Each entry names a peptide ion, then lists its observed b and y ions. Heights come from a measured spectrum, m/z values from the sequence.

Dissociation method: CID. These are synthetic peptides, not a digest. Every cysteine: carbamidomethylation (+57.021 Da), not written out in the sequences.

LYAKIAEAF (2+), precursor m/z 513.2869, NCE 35
166.086: I = 257 <y1> / 237.123: I = 185 <y2> / 277.155: I = 353 <b2> / 295.189: I = 12 <b5^2>
348.192: I = 145 <b3> / 366.166: I = 104 <y3> / 375.213: I = 3 <y7^2> / 395.229: I = 6 <b7^2>
430.747: I = 197 <b8^2> / 437.203: I = 48 <y4> / 456.745: I = 44 <y8^2> / 476.287: I = 50 <b4>
550.287: I = 44 <y5> / 589.371: I = 49 <b5> / 660.408: I = 245 <b6> / 678.382: I = 124 <y6>
749.419: I = 999 <y7> / 789.451: I = 287 <b7> / 860.488: I = 451 <b8> / 912.483: I = 74 <y8>

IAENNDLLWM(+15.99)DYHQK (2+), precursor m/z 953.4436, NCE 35
275.171: I = 22 <y2> / 314.171: I = 24 <b3> / 412.230: I = 144 <y3> / 428.214: I = 42 <b4>
512.221: I = 8 <y7^2> / 542.257: I = 53 <b5> / 575.294: I = 318 <y4> / 625.305: I = 19 <y9^2>
657.284: I = 226 <b6> / 682.819: I = 82 <y10^2> / 690.321: I = 310 <y5> / 739.840: I = 25 <y11^2>
770.368: I = 146 <b7> / 796.862: I = 104 <y12^2> / 837.356: I = 551 <y6> / 861.383: I = 69 <y13^2>
880.391: I = 62 <b14^2> / 883.452: I = 228 <b8> / 896.902: I = 46 <y14^2> / 1023.435: I = 999 <y7>
1069.531: I = 100 <b9> / 1136.519: I = 541 <y8> / 1216.567: I = 81 <b10> / 1249.603: I = 436 <y9>
1331.594: I = 126 <b11> / 1364.630: I = 88 <y10> / 1478.673: I = 48 <y11> / 1494.657: I = 9 <b12>
1631.716: I = 195 <b13> / 1721.759: I = 14 <y13> / 1759.774: I = 17 <b14>

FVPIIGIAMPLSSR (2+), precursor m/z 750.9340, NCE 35
247.144: I = 5 <b2> / 262.151: I = 3 <y2> / 344.197: I = 5 <b3> / 349.183: I = 9 <y3>
381.202: I = 6 <y7^2> / 457.281: I = 17 <b4> / 462.267: I = 2 <y4> / 466.255: I = 2 <y9^2>
522.797: I = 5 <y10^2> / 559.320: I = 166 <y5> / 570.365: I = 93 <b5> / 579.339: I = 1 <y11^2>
627.866: I = 999 <y12^2> / 677.400: I = 6 <y13^2> / 690.360: I = 236 <y6> / 740.471: I = 98 <b7>
761.397: I = 170 <y7> / 811.508: I = 187 <b8> / 874.482: I = 45 <y8> / 931.503: I = 206 <y9>
942.548: I = 117 <b9> / 1039.601: I = 2 <b10> / 1044.587: I = 60 <y10> / 1152.685: I = 10 <b11>
1157.671: I = 3 <y11> / 1239.717: I = 5 <b12> / 1254.724: I = 44 <y12> / 1326.749: I = 3 <b13>
1353.792: I = 1 <y13>

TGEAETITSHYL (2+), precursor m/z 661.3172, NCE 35
288.119: I = 222 <b3> / 295.165: I = 160 <y2> / 359.156: I = 139 <b4> / 367.198: I = 34 <y6^2>
432.224: I = 172 <y3> / 482.243: I = 53 <y8^2> / 488.199: I = 225 <b5> / 514.238: I = 329 <b10^2>
519.256: I = 364 <y4> / 582.283: I = 277 <y10^2> / 589.246: I = 145 <b6> / 595.770: I = 303 <b11^2>
610.793: I = 27 <y11^2> / 620.304: I = 999 <y5> / 702.330: I = 188 <b7> / 733.388: I = 490 <y6>
803.378: I = 107 <b8> / 834.436: I = 939 <y7> / 890.410: I = 35 <b9> / 963.478: I = 483 <y8>
1027.469: I = 344 <b10> / 1034.515: I = 444 <y9> / 1163.558: I = 60 <y10> / 1190.532: I = 26 <b11>
1220.579: I = 19 <y11>

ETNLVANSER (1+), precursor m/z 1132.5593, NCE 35
345.140: I = 8 <b3> / 391.194: I = 28 <y3> / 458.225: I = 51 <b4> / 505.237: I = 34 <y4>
557.293: I = 41 <b5> / 576.274: I = 54 <y5> / 628.330: I = 25 <b6> / 675.342: I = 45 <y6>
742.373: I = 18 <b7> / 788.426: I = 112 <y7> / 829.405: I = 20 <b8> / 902.469: I = 79 <y8>
958.448: I = 17 <b9> / 1003.517: I = 999 <y9>

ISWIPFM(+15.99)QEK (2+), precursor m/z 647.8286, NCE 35
201.123: I = 4 <b2> / 276.155: I = 2 <y2> / 387.203: I = 165 <b3> / 398.189: I = 16 <y6^2>
404.214: I = 5 <y3> / 454.731: I = 9 <y7^2> / 500.287: I = 216 <b4> / 547.771: I = 141 <y8^2>
551.249: I = 6 <y4> / 591.287: I = 27 <y9^2> / 597.340: I = 8 <b5> / 698.318: I = 14 <y5>
744.408: I = 2 <b6> / 795.371: I = 999 <y6> / 891.443: I = 6 <b7> / 908.455: I = 110 <y7>
1019.502: I = 3 <b8> / 1094.534: I = 28 <y8> / 1148.544: I = 7 <b9> / 1181.566: I = 7 <y9>